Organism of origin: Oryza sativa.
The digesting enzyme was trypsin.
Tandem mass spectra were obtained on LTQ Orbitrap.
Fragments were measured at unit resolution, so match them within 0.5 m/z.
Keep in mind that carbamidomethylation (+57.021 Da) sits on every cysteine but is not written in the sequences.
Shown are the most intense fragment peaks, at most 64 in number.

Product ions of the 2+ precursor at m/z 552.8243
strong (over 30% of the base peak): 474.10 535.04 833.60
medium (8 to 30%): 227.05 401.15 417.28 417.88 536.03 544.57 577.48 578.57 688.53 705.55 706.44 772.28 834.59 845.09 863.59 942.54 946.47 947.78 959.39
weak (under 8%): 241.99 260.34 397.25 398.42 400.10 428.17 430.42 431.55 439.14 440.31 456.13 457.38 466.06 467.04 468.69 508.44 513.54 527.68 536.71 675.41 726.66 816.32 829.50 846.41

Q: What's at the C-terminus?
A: Lysine (K)

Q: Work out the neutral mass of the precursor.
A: 1103.634 Da, calculated as (m/z − 1.00728) × 2.

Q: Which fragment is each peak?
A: 260.34 -> y2 | 417.28 -> y7++ | 430.42 -> y4 | 474.10 -> y8++ | 577.48 -> y5 | 675.41 -> b6 | 688.53 -> y6-NH3 | 705.55 -> y6 | 833.60 -> y7

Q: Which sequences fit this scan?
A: SALQQFGILK
Probability correct: 99%
Also possible: nothing close

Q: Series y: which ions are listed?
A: y2, y4, y5, y6, y7 and y8.

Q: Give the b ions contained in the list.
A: b6.

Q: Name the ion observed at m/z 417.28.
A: At m/z 417.28: y7++, corresponding to the last 7 residues (QQFGILK), charge 2+.

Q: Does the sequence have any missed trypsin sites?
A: No missed cleavages.